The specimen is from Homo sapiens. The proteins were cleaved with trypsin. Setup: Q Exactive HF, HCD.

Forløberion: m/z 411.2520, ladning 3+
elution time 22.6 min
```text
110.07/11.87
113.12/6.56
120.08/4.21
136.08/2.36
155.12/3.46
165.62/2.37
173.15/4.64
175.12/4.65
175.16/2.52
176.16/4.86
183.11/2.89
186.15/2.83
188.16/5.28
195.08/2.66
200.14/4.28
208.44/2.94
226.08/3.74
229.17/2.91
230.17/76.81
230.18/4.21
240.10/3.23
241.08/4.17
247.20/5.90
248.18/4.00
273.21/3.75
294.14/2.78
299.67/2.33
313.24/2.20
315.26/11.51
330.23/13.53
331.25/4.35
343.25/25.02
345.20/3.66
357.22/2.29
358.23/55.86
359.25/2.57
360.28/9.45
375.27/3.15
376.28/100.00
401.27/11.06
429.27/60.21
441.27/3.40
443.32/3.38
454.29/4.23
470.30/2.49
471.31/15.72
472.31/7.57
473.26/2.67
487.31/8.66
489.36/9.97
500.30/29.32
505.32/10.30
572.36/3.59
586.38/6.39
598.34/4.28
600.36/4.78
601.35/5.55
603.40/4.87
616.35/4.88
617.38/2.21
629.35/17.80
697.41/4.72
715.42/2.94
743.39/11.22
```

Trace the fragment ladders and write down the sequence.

The precursor is at m/z 411.2520, its charge is 3+, and its neutral mass is 1230.734 Da.

The y series goes from the C-terminus, and its starting value is water plus a proton (19.018):
y1 376.28: +357.26 = K(+229.16)
y2 489.36: +113.08 = L/I
y3 603.40: +114.04 = N
From the final y ion to the full peptide (MH+): 628.34 = a gap, not read here

b ladder, starting at 1.007 for a proton, read from the N-terminus:
b1 358.23: +357.22 = Q with the terminal +229.16
b2 429.27: +71.04 = A
b3 500.30: +71.03 = A
b4 629.35: +129.05 = E
b5 743.39: +114.04 = N
Beyond the last b ion, up to the whole peptide (MH+, less water): 470.34 = a gap, perhaps K(+229.16) + L/I

The matched peptide reads (tmt)-QAAENIK(tmt) and has a calculated mass of 1230.734 Da. These steps cannot tell L from I.

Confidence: 99%
Explained peaks:
y1: 376.28
y2: 489.36
y3: 603.40
b1: 358.23
b2: 429.27
b3: 500.30
b4: 629.35
b5: 743.39
y1-NH3: 359.25
y3-NH3: 586.38
y4-NH3: 715.42
a1: 330.23
a2: 401.27
a3: 472.31
a4: 601.35
tag ion: 230.17